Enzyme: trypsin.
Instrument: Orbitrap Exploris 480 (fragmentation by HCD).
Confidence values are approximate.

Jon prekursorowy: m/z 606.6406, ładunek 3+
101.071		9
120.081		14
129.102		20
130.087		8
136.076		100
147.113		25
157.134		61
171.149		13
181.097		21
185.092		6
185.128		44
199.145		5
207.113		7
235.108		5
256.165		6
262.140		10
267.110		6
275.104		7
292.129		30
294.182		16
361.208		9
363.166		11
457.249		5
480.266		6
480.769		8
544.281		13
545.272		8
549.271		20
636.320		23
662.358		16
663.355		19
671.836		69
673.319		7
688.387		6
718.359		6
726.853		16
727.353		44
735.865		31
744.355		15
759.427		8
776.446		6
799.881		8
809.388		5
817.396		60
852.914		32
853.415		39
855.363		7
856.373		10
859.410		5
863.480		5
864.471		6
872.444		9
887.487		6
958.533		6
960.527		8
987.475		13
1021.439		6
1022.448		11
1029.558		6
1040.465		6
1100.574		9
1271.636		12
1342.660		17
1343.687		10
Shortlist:
* LAYQAGNLDKAESYFK | 50%
* LAYQAGNIDKAESYFK | 50%
Precursor neutral mass: 1816.900 Da
Assignments (top candidate): 147.11 [y1], 294.18 [y2], 457.25 [y3], 544.28 [y4], 673.32 [y5], 744.36 [y6], 872.44 [y7], 987.48 [y8], 1100.57 [y9], 1271.64 [y11], 636.32 [y11^2], 1342.66 [y12], 671.84 [y12^2], 735.87 [y13^2], 817.40 [y14^2], 852.91 [y15^2], 185.13 [b2], 718.36 [b7], 129.10 [y1-H2O], 130.09 [y1-NH3], 726.85 [y13-H2O^2], 727.35 [y13-NH3^2], 157.13 [a2], 207.11 [int(AY-CO)], 235.11 [int(AY)], 292.13 [int(YQ)], 363.17 [int(AYQ)], 101.07 [imm Q], 120.08 [imm F], 136.08 [imm Y], 853.42 [y15^2 isotope]
Likely also present: VVEHEC(cam)TPSILGMVDK, 3+, precursor 605.30. Ions: 199.15 [b2], 262.14 [y2], 361.21 [y3], 549.27 [y5], 662.36 [y6], 855.36 [b7]